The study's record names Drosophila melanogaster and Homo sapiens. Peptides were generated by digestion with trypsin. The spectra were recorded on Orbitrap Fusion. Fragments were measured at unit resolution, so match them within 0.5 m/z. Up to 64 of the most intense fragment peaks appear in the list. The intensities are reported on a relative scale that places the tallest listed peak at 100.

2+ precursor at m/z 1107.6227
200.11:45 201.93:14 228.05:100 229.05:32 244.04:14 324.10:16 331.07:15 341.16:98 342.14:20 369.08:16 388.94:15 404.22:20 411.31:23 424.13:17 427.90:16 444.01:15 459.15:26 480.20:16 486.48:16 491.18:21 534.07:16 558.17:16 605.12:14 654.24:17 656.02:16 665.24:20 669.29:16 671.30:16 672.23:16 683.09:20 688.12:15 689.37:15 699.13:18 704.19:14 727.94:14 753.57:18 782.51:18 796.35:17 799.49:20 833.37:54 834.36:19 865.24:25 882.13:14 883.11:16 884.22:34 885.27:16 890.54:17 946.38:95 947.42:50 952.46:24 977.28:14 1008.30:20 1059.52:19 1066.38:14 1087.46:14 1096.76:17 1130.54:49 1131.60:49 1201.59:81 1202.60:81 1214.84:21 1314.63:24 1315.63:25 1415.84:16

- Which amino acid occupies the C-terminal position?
  Lysine, written K.

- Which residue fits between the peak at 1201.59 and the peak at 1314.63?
  The two peaks differ by 113.04; this matches leucine or isoleucine (L/I), residue mass 113.08.

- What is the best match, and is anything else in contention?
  {"NLISNEQTIAAIITQLSSAVK": "very high"}

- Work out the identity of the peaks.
  a2 = 200.11, b2 = 228.05, b3-NH3 = 324.10, b3 = 341.16, y4 = 404.22, y5 = 491.18, b6-NH3 = 654.24, b6 = 671.30, y8 = 833.37, y8 M+1 = 834.36, y9 = 946.38, y9 M+1 = 947.42, y10 = 1059.52, b10-H2O = 1066.38, y11 = 1130.54, y12 = 1201.59, y13 = 1314.63, y13 M+1 = 1315.63, y14 = 1415.84

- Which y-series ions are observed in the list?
  y4, y5, y8, y9, y10, y11, y12, y13 and y14.

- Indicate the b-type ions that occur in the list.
  b2, b3 and b6.